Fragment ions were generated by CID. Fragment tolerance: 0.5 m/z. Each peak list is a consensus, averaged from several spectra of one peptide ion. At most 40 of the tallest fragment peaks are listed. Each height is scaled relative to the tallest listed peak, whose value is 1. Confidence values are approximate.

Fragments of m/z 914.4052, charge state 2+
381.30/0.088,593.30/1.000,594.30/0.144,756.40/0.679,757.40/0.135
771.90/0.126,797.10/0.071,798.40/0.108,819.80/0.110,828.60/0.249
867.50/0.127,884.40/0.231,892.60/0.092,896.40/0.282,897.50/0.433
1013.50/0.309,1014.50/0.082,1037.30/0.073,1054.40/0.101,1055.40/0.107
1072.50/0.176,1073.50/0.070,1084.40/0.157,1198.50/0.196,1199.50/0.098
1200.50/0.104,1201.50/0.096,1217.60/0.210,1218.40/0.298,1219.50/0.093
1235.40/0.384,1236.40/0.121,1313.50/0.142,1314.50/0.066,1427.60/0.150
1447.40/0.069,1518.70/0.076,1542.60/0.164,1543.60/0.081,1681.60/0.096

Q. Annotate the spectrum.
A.
m/z 381.30: y3
m/z 593.30: y5
m/z 594.30: y5 isotope
m/z 756.40: y6
m/z 757.40: y6 isotope
m/z 771.90: y13(2+)
m/z 797.10: b8-H2O
m/z 798.40: b8-NH3
m/z 828.60: y14(2+)
m/z 867.50: y7-NH3
m/z 884.40: y7
m/z 1013.50: y8
m/z 1014.50: y8 isotope
m/z 1054.40: b10-H2O
m/z 1055.40: b10-NH3
m/z 1072.50: b10
m/z 1073.50: b10 isotope
m/z 1084.40: y9
m/z 1198.50: y10
m/z 1199.50: y10 isotope
m/z 1217.60: b11-H2O
m/z 1218.40: b11-NH3
m/z 1219.50: b11-NH3 isotope
m/z 1235.40: b11
m/z 1236.40: b11 isotope
m/z 1313.50: y11
m/z 1427.60: y12
m/z 1447.40: b13
m/z 1518.70: b14
m/z 1542.60: y13
m/z 1543.60: y13 isotope
m/z 1681.60: b15

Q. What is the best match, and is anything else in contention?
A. TAIDNDNAEQYPDAYK - 99%